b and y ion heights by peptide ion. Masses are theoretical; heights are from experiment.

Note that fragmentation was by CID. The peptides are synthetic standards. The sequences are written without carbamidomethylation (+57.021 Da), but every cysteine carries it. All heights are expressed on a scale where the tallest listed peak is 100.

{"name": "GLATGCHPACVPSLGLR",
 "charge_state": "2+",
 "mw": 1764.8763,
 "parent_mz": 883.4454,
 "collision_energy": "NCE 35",
 "mz_values": [288.203, 343.198, 345.224, 397.684, 433.203, 451.250, 458.309, 513.218, 535.295, 545.341, 560.250, 603.824, 611.279, 642.393, 683.840, 697.309, 711.337, 712.350, 739.848, 741.462, 762.874, 794.361, 798.393, 865.398, 901.492, 972.530, 1025.429, 1069.582, 1124.498, 1206.641, 1221.550, 1366.672, 1421.666, 1423.693, 1478.688, 1524.741, 1591.772, 1595.778],
 "intensity_values": [2, 2, 6, 1, 1, 1, 3, 9, 1, 4, 2, 4, 2, 37, 6, 29, 3, 12, 4, 9, 18, 14, 28, 100, 11, 8, 5, 79, 26, 19, 10, 2, 2, 2, 1, 2, 3, 1],
 "annotation": ["y2", "b4", "y3", "b8++", "b9++", "y8++", "y4", "b10++", "y10++", "y5", "b6", "y11++", "b12++", "y6", "y12++", "b7", "b14++", "y13++", "b15++", "y7", "y14++", "b8", "y15++", "b9", "y8", "y9", "b10", "y10", "b11", "y11", "b12", "y12", "b14", "y13", "b15", "y14", "b16", "y15"]}

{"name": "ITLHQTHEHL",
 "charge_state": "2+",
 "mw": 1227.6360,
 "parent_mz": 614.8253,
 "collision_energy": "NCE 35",
 "mz_values": [215.139, 269.161, 297.174, 328.223, 398.203, 416.227, 451.217, 465.282, 480.749, 507.759, 535.262, 549.278, 558.283, 593.341, 636.310, 694.388, 764.369, 831.447, 901.427, 960.490, 1014.512, 1097.549, 1115.559],
 "intensity_values": [2, 13, 1, 1, 6, 1, 34, 11, 3, 41, 40, 100, 94, 19, 16, 7, 18, 10, 23, 26, 8, 1, 1],
 "annotation": ["b2", "y2", "b5++", "b3", "y3", "b7++", "y7++", "b4", "b8++", "y8++", "y4", "b9++", "y9++", "b5", "y5", "b6", "y6", "b7", "y7", "b8", "y8", "b9", "y9"]}

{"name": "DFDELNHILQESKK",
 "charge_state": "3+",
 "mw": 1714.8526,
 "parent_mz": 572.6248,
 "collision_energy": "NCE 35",
 "mz_values": [246.145, 263.103, 275.208, 310.174, 362.240, 366.716, 378.130, 423.258, 436.183, 491.282, 491.788, 492.725, 507.172, 548.809, 549.267, 605.351, 613.296, 619.341, 620.256, 669.872, 677.817, 721.333, 727.386, 732.425, 734.299, 785.381, 800.920, 845.509, 871.358, 982.568, 984.442, 1096.611, 1097.526, 1209.695, 1225.585, 1354.627, 1441.659],
 "intensity_values": [1, 5, 1, 1, 1, 1, 2, 1, 1, 3, 3, 1, 2, 5, 5, 11, 1, 3, 2, 17, 1, 1, 100, 2, 1, 1, 1, 1, 1, 1, 1, 1, 1, 1, 1, 1, 1],
 "annotation": ["y4++", "b2", "y2", "y5++", "y3", "y6++", "b3", "y7++", "b7++", "y4", "y8++", "b8++", "b4", "y9++", "b9++", "y10++", "b10++", "y5", "b5", "y11++", "b11++", "b12++", "y12++", "y6", "b6", "b13++", "y13++", "y7", "b7", "y8", "b8", "y9", "b9", "y10", "b10", "b11", "b12"]}

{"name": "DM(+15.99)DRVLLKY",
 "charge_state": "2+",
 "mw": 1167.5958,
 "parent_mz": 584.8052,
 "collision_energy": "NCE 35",
 "mz_values": [182.081, 263.070, 267.602, 310.176, 317.137, 318.210, 373.679, 378.097, 423.260, 453.774, 494.268, 534.198, 536.344, 633.266, 635.413, 746.350, 791.514, 859.434, 906.541, 987.529],
 "intensity_values": [3, 1, 1, 14, 1, 1, 1, 2, 5, 1, 6, 1, 2, 6, 1, 32, 5, 100, 1, 8],
 "annotation": ["y1", "b2", "b4++", "y2", "b5++", "y5++", "b6++", "b3", "y3", "y7++", "b8++", "b4", "y4", "b5", "y5", "b6", "y6", "b7", "y7", "b8"]}

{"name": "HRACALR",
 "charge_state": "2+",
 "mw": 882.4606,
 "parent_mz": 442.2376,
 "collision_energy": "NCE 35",
 "mz_values": [175.119, 260.139, 263.121, 288.203, 294.167, 298.640, 355.182, 359.240, 373.708, 519.271, 525.235, 590.308, 596.272, 709.356, 746.409],
 "intensity_values": [70, 2, 8, 6, 28, 36, 29, 6, 24, 12, 7, 97, 24, 100, 1],
 "annotation": ["y1", "y4++", "b4++", "y2", "b2", "b5++", "b6++", "y3", "y6++", "y4", "b4", "y5", "b5", "b6", "y6"]}

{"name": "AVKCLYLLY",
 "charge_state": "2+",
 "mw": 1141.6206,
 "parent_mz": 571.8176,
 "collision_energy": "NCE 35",
 "mz_values": [171.113, 182.081, 295.165, 299.208, 368.197, 408.249, 424.739, 459.238, 481.281, 486.765, 536.299, 684.397, 735.386, 844.427, 848.470, 961.554, 972.522, 1071.591],
 "intensity_values": [2, 21, 45, 3, 1, 17, 18, 6, 100, 1, 2, 1, 41, 8, 88, 76, 24, 1],
 "annotation": ["b2", "y1", "y2", "b3", "b6++", "y3", "b7++", "b4", "b8++", "y7++", "y8++", "y5", "b6", "y6", "b7", "b8", "y7", "y8"]}

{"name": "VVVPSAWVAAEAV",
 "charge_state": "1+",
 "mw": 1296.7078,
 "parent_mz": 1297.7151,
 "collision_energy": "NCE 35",
 "mz_values": [553.334, 739.414, 745.388, 816.425, 838.482, 909.519, 980.556, 1000.510, 1099.578, 1109.599, 1180.636],
 "intensity_values": [1, 9, 2, 1, 5, 12, 20, 21, 12, 51, 100],
 "annotation": ["b6", "b7", "y7", "y8", "b8", "b9", "b10", "y10", "y11", "b11", "b12"]}

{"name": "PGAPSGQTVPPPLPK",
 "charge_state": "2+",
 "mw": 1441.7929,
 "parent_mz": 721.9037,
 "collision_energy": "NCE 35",
 "mz_values": [226.119, 244.166, 323.171, 357.250, 374.242, 410.203, 454.302, 467.225, 517.306, 551.355, 595.283, 609.348, 644.867, 648.408, 673.377, 696.331, 747.476, 795.400, 848.524, 892.452, 976.583, 989.505, 1033.604, 1086.558, 1120.636, 1199.642, 1217.689, 1288.726, 1296.695, 1345.747],
 "intensity_values": [5, 8, 1, 1, 1, 2, 4, 2, 1, 9, 8, 38, 12, 100, 1, 4, 7, 39, 11, 4, 3, 1, 5, 1, 3, 22, 15, 1, 1, 1],
 "annotation": ["b3", "y2", "b4", "y3", "y7++", "b5", "y4", "b6", "y10++", "y5", "b7", "y12++", "y13++", "y6", "y14++", "b8", "y7", "b9", "y8", "b10", "y9", "b11", "y10", "b12", "y11", "b13", "y12", "y13", "b14", "y14"]}

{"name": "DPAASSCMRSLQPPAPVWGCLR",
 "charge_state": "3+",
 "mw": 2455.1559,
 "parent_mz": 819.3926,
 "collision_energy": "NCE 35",
 "mz_values": [253.131, 284.124, 288.203, 346.171, 355.161, 395.705, 442.193, 444.231, 448.234, 479.750, 488.702, 505.255, 528.276, 529.225, 532.218, 576.803, 588.760, 640.832, 652.790, 689.256, 691.334, 697.374, 701.316, 740.890, 749.842, 785.361, 790.403, 818.941, 833.887, 883.422, 884.461, 887.456, 958.493, 964.476, 976.398, 976.461, 1004.972, 1007.992, 1051.508, 1055.546, 1063.430, 1084.987, 1087.027, 1122.545, 1152.598, 1171.072, 1176.514, 1280.657, 1304.572, 1393.741, 1401.625, 1480.773, 1569.715],
 "intensity_values": [1, 2, 1, 1, 3, 1, 2, 3, 1, 1, 1, 3, 3, 1, 3, 100, 5, 4, 57, 2, 6, 4, 10, 2, 2, 14, 8, 1, 5, 3, 3, 14, 3, 6, 5, 5, 2, 9, 18, 10, 3, 1, 7, 2, 45, 1, 7, 2, 50, 1, 1, 1, 1],
 "annotation": ["y4++", "b3", "y2", "y5++", "b4", "y6++", "b5", "y7++", "y3", "y8++", "b9++", "y4", "y9++", "b6", "b10++", "y10++", "b11++", "y11++", "b12++", "b7", "y5", "y12++", "b13++", "y13++", "b14++", "b15++", "y6", "y14++", "b16++", "b17++", "y15++", "y7", "y8", "y16++", "b9", "b18++", "b19++", "y17++", "y18++", "y9", "b10", "b20++", "y19++", "y20++", "y10", "y21++", "b11", "y11", "b12", "y12", "b13", "y13", "b15"]}

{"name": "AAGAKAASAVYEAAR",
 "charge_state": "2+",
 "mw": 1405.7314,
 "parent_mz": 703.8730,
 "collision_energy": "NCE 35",
 "mz_values": [200.103, 246.156, 271.140, 271.158, 314.674, 317.193, 350.193, 390.206, 399.235, 433.722, 446.236, 469.241, 470.272, 481.259, 541.309, 545.780, 568.807, 581.299, 604.325, 609.299, 628.341, 632.836, 668.354, 708.367, 779.405, 798.447, 866.437, 937.474, 961.510, 1008.511, 1090.553, 1136.606, 1161.590, 1207.643, 1232.627, 1264.664],
 "intensity_values": [2, 1, 8, 8, 1, 6, 1, 1, 9, 1, 4, 1, 18, 1, 15, 1, 26, 1, 4, 17, 7, 17, 7, 6, 21, 7, 53, 80, 3, 100, 5, 14, 1, 1, 2, 1],
 "annotation": ["b3", "y2", "b4", "b7++", "b8++", "y3", "b9++", "y7++", "b5", "y8++", "y4", "y9++", "b6", "b11++", "b7", "b12++", "y11++", "b13++", "y12++", "y5", "b8", "y13++", "y14++", "y6", "y7", "b10", "y8", "y9", "b11", "y10", "b12", "y11", "b13", "y12", "b14", "y13"]}